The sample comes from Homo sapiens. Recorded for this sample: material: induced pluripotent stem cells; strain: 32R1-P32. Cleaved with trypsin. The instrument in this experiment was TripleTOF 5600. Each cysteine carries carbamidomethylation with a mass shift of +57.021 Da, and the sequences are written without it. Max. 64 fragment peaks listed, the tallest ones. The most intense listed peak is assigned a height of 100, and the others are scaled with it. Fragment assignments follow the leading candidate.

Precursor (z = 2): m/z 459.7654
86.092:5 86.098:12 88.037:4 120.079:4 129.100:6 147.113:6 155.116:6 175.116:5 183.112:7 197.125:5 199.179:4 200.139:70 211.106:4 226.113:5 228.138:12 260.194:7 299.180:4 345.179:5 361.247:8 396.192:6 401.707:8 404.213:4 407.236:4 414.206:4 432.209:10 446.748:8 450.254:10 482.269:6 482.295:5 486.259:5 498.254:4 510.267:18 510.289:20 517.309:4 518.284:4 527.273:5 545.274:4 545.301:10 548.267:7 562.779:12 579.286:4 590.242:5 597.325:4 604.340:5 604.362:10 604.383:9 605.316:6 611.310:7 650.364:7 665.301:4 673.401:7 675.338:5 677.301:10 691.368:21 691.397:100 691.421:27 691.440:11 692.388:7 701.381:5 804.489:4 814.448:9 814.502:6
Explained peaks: 147.113 (y1 +K), 260.194 (y2 +L), 361.247 (y3 +T), 604.362 (y6 +GSV), 691.397 (y7 +S), 804.489 (y8 +I), 228.138 (b2 +NI), 673.401 (y7-H2O), 211.106 (b2-NH3), 200.139 (a2), 345.179 (internal-ISGS), 86.098 (L/I immonium)
Sequence: NISGSVTLK
Est. probability: 0.98
Modified residues: none
Precursor error: -2.1 ppm
Backbone bonds with an ion: 6 of 8
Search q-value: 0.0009